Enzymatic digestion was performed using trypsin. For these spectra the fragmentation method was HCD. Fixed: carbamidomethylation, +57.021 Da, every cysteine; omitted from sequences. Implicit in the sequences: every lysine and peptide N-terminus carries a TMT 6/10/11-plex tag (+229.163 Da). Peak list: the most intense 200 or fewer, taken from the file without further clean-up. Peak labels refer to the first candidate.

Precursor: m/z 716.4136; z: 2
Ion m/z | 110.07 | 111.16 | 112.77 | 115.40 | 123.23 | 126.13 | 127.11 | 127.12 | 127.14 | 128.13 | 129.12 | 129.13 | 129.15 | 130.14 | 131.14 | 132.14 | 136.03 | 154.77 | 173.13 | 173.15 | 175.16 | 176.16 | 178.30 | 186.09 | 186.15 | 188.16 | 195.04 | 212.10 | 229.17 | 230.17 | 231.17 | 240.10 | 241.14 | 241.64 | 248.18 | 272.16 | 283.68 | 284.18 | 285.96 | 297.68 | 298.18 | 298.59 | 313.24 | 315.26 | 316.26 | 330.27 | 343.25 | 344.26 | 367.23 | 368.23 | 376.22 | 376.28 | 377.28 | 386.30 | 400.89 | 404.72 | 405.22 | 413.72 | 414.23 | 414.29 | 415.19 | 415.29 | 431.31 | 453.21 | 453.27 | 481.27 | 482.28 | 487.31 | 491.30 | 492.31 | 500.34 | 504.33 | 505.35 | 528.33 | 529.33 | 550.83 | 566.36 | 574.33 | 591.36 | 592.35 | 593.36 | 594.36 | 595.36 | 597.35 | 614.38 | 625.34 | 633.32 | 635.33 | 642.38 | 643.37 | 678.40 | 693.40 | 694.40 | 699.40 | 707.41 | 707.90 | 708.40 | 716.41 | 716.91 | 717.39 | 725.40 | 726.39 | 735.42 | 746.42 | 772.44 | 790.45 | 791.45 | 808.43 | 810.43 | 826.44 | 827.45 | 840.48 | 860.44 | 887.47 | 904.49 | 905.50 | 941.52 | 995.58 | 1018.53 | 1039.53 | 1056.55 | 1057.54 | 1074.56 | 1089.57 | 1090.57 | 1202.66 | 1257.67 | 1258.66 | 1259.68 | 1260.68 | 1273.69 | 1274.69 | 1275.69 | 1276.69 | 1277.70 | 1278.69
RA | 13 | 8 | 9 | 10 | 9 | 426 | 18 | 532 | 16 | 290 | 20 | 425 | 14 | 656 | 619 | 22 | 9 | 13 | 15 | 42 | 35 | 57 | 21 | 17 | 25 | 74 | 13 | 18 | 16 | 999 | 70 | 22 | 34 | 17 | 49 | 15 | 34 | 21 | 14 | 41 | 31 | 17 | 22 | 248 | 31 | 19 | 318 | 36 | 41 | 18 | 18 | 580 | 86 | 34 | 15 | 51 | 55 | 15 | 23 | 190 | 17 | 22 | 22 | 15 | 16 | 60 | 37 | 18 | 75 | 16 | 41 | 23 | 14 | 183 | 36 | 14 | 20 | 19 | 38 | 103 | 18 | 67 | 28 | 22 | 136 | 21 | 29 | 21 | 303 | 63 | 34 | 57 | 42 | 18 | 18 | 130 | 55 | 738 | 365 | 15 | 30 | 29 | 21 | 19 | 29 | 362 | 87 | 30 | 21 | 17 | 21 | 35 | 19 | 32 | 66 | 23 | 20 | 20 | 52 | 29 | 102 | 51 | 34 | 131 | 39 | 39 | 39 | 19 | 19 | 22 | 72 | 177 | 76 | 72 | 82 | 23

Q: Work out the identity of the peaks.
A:
- y1, 376.28
- y2, 491.30
- y3, 592.35
- y4, 693.40
- y5, 790.45
- y6, 904.49
- y7, 1018.53
- y8, 1089.57
- b1, 343.25
- b2, 414.29
- b3, 528.33
- b4, 642.38
- b6, 840.48
- b7, 941.52
- b8, 1056.55
- y5-H2O, 772.44
- y6-NH3, 887.47
- b4-NH3, 625.34
- b8-NH3, 1039.53
- a1, 315.26
- a2, 386.30
- a3, 500.34
- a4, 614.38
- prec-H2O++, 707.41
- prec-NH3++, 707.90
- prec++, 716.41
- int. AN, 186.09
- int. NP, 212.10
- intact tag, 230.17
- reporter, 126.13
- reporter, 127.12
- reporter, 128.13
- reporter, 129.13
- reporter, 130.14
- reporter, 131.14
- reporter iso1, 132.14
- intact tag iso1, 231.17
- a1 iso1, 316.26
- b1 iso1, 344.26
- y1 iso1, 377.28
- b2 iso1, 415.29
- y2 iso1, 492.31
- b3 iso1, 529.33
- y3 iso1, 593.36
- y4 iso1, 694.40
- prec-NH3++ iso1, 708.40
- prec++ iso1, 716.91
- y5 iso1, 791.45
- y6 iso1, 905.50
- b8 iso1, 1057.54
- y8 iso1, 1090.57

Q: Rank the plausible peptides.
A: IANNPTTDK
Probability correct: 0.99
Competing matches: n/a
Looks chimeric with: HNLMTVEQNNGSSQK, charge 3, m/z 715.71; its peaks: b2 481.27, y2 504.33, y3 591.36, b3 594.36, y4 678.40, b4 725.40, y5 735.42, b5 826.44